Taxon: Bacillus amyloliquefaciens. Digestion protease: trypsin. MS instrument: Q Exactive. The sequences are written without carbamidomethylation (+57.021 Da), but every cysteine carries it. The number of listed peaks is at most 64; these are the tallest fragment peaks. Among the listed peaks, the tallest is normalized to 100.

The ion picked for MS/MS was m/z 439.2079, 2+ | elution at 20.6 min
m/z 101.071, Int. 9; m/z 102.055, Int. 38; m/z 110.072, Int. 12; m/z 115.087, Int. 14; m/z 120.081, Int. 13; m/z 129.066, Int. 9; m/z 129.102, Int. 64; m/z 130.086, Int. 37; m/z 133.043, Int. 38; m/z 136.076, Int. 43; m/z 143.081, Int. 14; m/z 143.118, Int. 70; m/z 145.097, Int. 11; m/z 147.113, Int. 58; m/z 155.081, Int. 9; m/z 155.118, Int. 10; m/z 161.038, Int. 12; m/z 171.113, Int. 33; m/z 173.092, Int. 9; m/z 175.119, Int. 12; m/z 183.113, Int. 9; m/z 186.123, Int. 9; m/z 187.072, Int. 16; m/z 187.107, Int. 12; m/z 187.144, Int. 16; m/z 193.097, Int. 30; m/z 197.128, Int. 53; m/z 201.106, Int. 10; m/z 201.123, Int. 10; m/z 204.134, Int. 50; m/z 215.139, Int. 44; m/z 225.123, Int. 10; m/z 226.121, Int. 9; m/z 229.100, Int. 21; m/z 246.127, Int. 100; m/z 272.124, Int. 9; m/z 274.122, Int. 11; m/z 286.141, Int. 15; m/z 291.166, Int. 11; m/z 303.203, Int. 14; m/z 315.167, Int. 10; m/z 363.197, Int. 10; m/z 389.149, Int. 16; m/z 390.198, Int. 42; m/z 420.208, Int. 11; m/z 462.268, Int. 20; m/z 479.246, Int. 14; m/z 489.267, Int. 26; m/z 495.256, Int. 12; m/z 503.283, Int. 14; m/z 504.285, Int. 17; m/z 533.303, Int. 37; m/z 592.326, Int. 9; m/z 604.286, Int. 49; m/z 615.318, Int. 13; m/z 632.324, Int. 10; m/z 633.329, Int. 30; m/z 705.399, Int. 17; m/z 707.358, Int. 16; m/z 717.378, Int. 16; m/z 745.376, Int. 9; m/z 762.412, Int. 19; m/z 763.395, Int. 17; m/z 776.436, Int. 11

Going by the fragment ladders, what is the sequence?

The precursor at m/z 439.2079, charge 2+, has a neutral mass of 876.401 Da.

Starting from water plus a proton (19.018), the y series reads from the C-terminus:
y1 147.113: +128.095 = K
y2 204.134: +57.021 = G
y 390.198: +186.064 = a mass that would fit W, or A + D, or E + G
y 489.267: +99.069 = V
y 717.378: +228.111 = a mass that would fit D + L/I, or E + V, or M + P
The gap from the last y ion to the whole peptide (MH+) is 160.03, which corresponds to C(+57.02)

The b series is read from the N-terminus and starts from a proton (1.007):
b2 274.122: +273.115 = a mass that would fit C(+57.02) + L/I, or S + W
b3 389.149: +115.027 = D

Given the precursor mass, the b ion at 274.122 and the y ion at 717.378 break bonds that are 113.08 apart: L/I

Putting the steps together: CLDV(186.064 Da)GK. This is not a full sequence. L stands for leucine or isoleucine, which have the same mass.

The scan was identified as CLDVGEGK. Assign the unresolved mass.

186.064: GE, 186.064 by calculation
Calculated mass 876.401 Da; observed 876.401 Da.

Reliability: 99%
What each peak is: 246.13 = a2; 129.10 = y1-H2O; 147.11 = y1; 204.13 = y2; 390.20 = y4; 102.06 = E immonium; 133.04 = a1; 130.09 = y1-NH3; 489.27 = y5; 389.15 = b3; 717.38 = y7; 286.14 = int(VGE); 187.11 = y2-NH3; 274.12 = b2; 315.17 = y3-H2O; 186.12 = y2-H2O; 272.12 = int(DVG)